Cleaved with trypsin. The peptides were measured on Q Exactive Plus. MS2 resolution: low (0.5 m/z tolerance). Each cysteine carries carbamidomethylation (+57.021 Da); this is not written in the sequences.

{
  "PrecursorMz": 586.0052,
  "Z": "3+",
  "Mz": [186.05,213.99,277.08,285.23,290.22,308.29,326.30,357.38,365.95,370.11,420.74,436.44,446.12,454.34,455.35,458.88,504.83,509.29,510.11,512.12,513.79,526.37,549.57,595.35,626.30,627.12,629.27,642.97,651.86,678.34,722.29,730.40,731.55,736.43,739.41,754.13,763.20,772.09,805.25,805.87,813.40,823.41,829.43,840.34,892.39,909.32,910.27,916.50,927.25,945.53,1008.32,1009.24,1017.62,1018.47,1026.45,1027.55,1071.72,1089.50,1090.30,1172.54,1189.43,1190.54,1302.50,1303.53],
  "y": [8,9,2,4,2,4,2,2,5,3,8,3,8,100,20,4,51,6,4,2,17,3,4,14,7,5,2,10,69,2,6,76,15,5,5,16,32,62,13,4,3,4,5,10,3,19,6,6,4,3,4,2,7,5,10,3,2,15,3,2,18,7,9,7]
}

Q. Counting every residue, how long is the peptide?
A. A total of 16 residues.

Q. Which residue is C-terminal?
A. That is lysine (K).

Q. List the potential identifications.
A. NVALNNLTSVYIPPIK
Probability correct: 99%

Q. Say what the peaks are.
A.
a2+: 186.05
b2+: 213.99
b3+: 285.23
b8++: 420.74
y4+: 454.34
y4+ iso1: 455.35
y8++: 458.88
b10-H2O++: 504.83
y9++: 509.29
b5+: 512.12
b10++: 513.79
b11++: 595.35
b6+: 626.30
b12-H2O++: 642.97
b12++: 651.86
b7-NH3+: 722.29
y6+: 730.40
y6+ iso1: 731.55
y13++: 736.43
b7+: 739.41
y14++: 772.09
b15++: 805.25
y7+: 829.43
b8+: 840.34
b9-H2O+: 909.32
b9-H2O+ iso1: 910.27
y8+: 916.50
b9+: 927.25
y9+: 1017.62
y9+ iso1: 1018.47
b10+: 1026.45
b10+ iso1: 1027.55
b11-NH3+: 1172.54
b11+: 1189.43
b11+ iso1: 1190.54
b12+: 1302.50
b12+ iso1: 1303.53

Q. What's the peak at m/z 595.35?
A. m/z 595.35, ion b11++, the first 11 residues (NVALNNLTSVY), charge 2+.

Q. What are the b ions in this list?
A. b2, b3, b5, b6, b7, b8, b9, b10, b11, b12 and b15.